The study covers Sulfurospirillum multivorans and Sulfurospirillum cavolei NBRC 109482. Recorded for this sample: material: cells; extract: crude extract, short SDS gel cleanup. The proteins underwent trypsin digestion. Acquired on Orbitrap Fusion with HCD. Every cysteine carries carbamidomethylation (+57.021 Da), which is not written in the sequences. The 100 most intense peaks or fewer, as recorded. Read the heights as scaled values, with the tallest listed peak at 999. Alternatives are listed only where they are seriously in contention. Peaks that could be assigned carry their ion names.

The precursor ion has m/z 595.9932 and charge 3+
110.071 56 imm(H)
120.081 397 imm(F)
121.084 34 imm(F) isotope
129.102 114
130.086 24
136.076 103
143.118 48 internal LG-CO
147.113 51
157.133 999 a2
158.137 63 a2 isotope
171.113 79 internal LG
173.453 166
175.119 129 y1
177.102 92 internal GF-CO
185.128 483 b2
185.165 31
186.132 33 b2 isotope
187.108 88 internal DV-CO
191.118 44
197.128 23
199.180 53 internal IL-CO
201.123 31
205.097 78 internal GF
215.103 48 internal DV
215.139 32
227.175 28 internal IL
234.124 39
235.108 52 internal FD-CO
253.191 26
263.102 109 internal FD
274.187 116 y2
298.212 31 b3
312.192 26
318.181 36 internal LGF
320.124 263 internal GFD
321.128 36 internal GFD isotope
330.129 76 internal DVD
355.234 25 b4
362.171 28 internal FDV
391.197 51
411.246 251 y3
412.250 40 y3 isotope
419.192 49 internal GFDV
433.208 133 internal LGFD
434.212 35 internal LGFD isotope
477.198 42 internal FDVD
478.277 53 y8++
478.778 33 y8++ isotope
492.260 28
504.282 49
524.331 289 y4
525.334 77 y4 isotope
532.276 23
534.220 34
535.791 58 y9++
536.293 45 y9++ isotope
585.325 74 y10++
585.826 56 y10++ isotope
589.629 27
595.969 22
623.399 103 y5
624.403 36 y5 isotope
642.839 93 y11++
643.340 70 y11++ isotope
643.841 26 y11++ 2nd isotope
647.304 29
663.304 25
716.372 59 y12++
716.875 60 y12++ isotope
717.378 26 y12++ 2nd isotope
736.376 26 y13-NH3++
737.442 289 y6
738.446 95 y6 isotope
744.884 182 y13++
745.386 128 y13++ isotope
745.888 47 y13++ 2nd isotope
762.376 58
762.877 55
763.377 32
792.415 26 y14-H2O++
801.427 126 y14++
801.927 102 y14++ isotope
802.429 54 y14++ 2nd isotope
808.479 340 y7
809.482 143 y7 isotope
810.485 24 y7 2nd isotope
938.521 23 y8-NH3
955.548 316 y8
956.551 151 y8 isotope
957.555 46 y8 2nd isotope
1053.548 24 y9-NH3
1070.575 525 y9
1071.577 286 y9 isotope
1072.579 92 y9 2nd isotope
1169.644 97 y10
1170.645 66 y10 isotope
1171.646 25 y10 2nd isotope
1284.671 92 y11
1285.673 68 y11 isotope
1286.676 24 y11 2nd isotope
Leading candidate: AILGFDVDFANVLHVR
Est. probability: 0.99
Lower-ranked matches: nothing close
Matched intensity: 88%
Bond coverage: 14 of 15
Neutral mass: 1784.958 Da
Stretches of unproven order: A1-I2